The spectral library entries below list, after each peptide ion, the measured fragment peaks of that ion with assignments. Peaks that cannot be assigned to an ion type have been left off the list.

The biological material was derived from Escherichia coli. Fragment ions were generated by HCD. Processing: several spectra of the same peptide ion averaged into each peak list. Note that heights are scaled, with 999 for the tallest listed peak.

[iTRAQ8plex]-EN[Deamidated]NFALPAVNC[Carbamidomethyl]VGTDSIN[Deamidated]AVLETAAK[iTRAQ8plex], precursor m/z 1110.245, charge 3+
133.0432 27 immonium C(cam)
141.1029 72 int PA-CO
169.0979 188 int PA
268.1662 114 int PAV
275.0817 91 int NC[Carbamidomethyl]
286.1409 26 int N[Deamidated]AV
305.2099 68 cleaved tag
374.1502 69 int VNC[Carbamidomethyl]
382.2099 122 int PAVN
434.2532 125 b1+
451.3163 285 y1+
522.3527 200 y2+
542.2396 60 int PAVNC[Carbamidomethyl]
549.2817 167 b2+
550.2918 55 b2+ isotope
593.3916 129 y3+
641.3123 24 int PAVNC[Carbamidomethyl]V
663.3211 92 b3+
694.4379 172 y4+
810.3961 144 b4+
823.4843 165 y5+
853.4355 48 a5+
881.4321 518 b5+
936.5691 251 y6+
966.5265 70 a6+
967.5136 24 a6+ isotope
994.5151 999 b6+
1035.6281 106 y7+
1106.6672 54 y8+
1107.6544 23 y8+ isotope
1162.6060 126 b8+
1221.6990 230 y9+
1261.6687 120 b9+
1421.7979 26 y11+
1694.8770 50 y14+
Estimated probability: 95%
Runners-up: [iTRAQ8plex]-ENN[Deamidated]FALPAVNC[Carbamidomethyl]VGTDSIN[Deamidated]AVLETAAK[iTRAQ8plex] (5%)

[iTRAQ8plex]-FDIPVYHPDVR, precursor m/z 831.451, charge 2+
110.0722 243 immonium H
136.0764 43 immonium Y
158.0936 65 y1-NH3+
175.1201 328 y1+
197.1297 51 int PV
213.0877 63 int PD
257.1619 51 y2-NH3+
274.1890 999 y2+
305.2114 118 cleaved tag
424.2844 63 a1+
452.2797 199 b1+
486.2708 138 y4+
497.2532 60 int PVYH
567.3087 724 b2+
623.3344 61 y5+
652.4028 49 a3+
680.3940 211 b3+
709.3328 41 int PVYHPD
876.5146 62 b5+
982.5165 377 y8+
1095.6008 261 y9+
1210.6331 101 y10+
1388.7200 41 b9+
Estimated probability: 99%

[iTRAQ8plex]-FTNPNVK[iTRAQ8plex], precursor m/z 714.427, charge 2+
305.2103 644 cleaved tag
311.1708 138 int PNV
424.2841 333 a1+
451.3184 999 y1+
452.2762 848 b1+
535.3171 144 b2-H2O+
550.3849 198 y2+
553.3275 198 b2+
639.3774 122 a3+
649.3625 128 b3-H2O+
667.3717 852 b3+
705.9171 113 p-NH3++
761.4825 677 y4+
875.5248 135 y5+
878.4680 277 b5+
976.5715 216 y6+
Estimated probability: 99%

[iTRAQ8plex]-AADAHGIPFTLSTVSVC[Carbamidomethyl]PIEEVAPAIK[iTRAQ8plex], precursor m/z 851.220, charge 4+
102.0559 74 immonium E
110.0723 132 immonium H
133.0440 229 immonium C(cam)
141.1033 186 int AP-CO
169.0984 264 int AP
183.1505 541 int IP-CO
211.1455 255 int IP
241.0843 63 int EE-H2O
259.0944 221 int EE
305.2119 134 cleaved tag
328.1678 79 int PFT-H2O
340.1886 282 int PIE
346.1791 82 int PFT
366.7507 207 y4++
371.1774 187 int C[Carbamidomethyl]PI
376.2489 75 b1+
385.7089 63 b5++
414.2204 257 b6++
451.3183 582 y1+
469.2330 245 int PIEE
470.7635 206 b7++
500.2215 110 int C[Carbamidomethyl]PIE
564.4032 224 y2+
592.8255 87 b9++
633.3499 81 b4+
634.3456 217 b10-H2O++
635.4419 103 y3+
643.3494 160 b10++
690.8862 137 b11-H2O++
699.8912 149 b11++
732.4947 999 y4+
734.3948 121 b12-H2O++
743.4074 125 b12++
770.4126 94 b5+
784.9264 324 b13-H2O++
793.9308 65 b13++
803.5321 353 y5+
827.4339 161 b6+
834.4609 183 b14-H2O++
843.4662 63 b14++
877.9779 359 b15-H2O++
886.9801 101 b15++
902.6015 91 y6+
912.5269 73 a7+
927.5126 134 b16-H2O++
940.5195 562 b7+
1016.5352 78 b17++
Estimated probability: 99%

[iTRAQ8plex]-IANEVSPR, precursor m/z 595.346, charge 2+
158.0939 197 y1-NH3+
175.1204 940 y1+
255.1474 738 y2-NH3+
272.1737 473 y2+
305.2124 502 cleaved tag
315.1330 137 int ANE
342.1798 249 y3-NH3+
359.2067 197 y3+
390.3020 140 a1+
418.2975 655 b1+
458.2768 480 y4+
489.3362 137 b2+
603.3789 145 b3+
701.3590 237 y6+
732.4216 372 b4+
772.4031 999 y7+
Estimated probability: 99%

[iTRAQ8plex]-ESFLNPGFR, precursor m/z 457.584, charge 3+
102.0561 118 immonium E
127.0877 66 int PG-CO
155.0825 248 int PG
158.0936 259 y1-NH3+
175.1203 655 y1+
228.1358 66 int LN
238.6358 185 y4++
269.1263 70 int NPG
302.1507 83 int PGF
305.1643 94 y2-NH3+
305.2117 164 cleaved tag
322.1899 60 y2+
362.1844 107 y3-NH3+
379.2112 275 y3+
434.2555 556 b1+
459.2393 255 y4-NH3+
476.2654 999 y4+
493.2908 138 a2+
503.2769 450 b2-H2O+
521.2884 634 b2+
573.2834 164 y5-NH3+
590.3082 354 y5+
640.3629 271 a3+
650.3454 226 b3-H2O+
668.3584 339 b3+
703.3940 163 y6+
Estimated probability: 99%